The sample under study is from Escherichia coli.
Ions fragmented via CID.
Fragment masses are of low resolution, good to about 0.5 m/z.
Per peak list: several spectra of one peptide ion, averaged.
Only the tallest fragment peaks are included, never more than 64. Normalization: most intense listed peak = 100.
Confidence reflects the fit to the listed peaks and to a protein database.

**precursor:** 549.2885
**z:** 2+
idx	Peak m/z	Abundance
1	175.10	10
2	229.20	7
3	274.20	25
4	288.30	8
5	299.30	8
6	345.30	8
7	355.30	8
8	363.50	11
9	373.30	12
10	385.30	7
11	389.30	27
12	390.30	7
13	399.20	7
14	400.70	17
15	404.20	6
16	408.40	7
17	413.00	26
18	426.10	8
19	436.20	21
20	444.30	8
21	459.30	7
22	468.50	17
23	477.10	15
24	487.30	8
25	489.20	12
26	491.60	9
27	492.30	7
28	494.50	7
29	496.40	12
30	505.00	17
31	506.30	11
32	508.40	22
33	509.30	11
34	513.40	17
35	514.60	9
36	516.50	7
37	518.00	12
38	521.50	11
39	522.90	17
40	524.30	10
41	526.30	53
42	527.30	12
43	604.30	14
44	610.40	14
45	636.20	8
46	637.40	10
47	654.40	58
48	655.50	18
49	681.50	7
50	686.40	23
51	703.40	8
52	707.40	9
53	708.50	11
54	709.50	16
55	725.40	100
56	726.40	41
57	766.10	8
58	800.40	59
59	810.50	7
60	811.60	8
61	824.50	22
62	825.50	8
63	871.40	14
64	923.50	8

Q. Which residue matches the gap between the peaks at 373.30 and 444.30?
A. The gap is 71.00, which matches alanine (A), residue mass 71.04.

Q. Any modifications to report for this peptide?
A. No, none to report.

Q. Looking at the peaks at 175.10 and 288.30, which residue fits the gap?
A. Subtraction gives 113.20, which matches the residue mass of leucine or isoleucine (L/I) (113.08).

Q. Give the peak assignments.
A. 175.10 (y1+), 288.30 (y2+), 389.30 (y3+), 526.30 (y4+), 654.40 (y5+), 725.40 (y6+), 363.50 (y6++), 824.50 (y7+), 413.00 (y7++), 274.20 (b3+), 373.30 (b4+), 444.30 (b5+), 709.50 (b7+), 810.50 (b8+), 923.50 (b9+), 637.40 (y5-NH3+), 707.40 (y6-H2O+), 345.30 (a4+), 390.30 (y3+ iso1), 527.30 (y4+ iso1), 655.50 (y5+ iso1), 726.40 (y6+ iso1), 825.50 (y7+ iso1)

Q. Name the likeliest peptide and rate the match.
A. SGEVAQHTLR
Certainty: 0.99

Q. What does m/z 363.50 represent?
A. At m/z 363.50: y6++, corresponding to the last 6 residues (AQHTLR), charge 2+.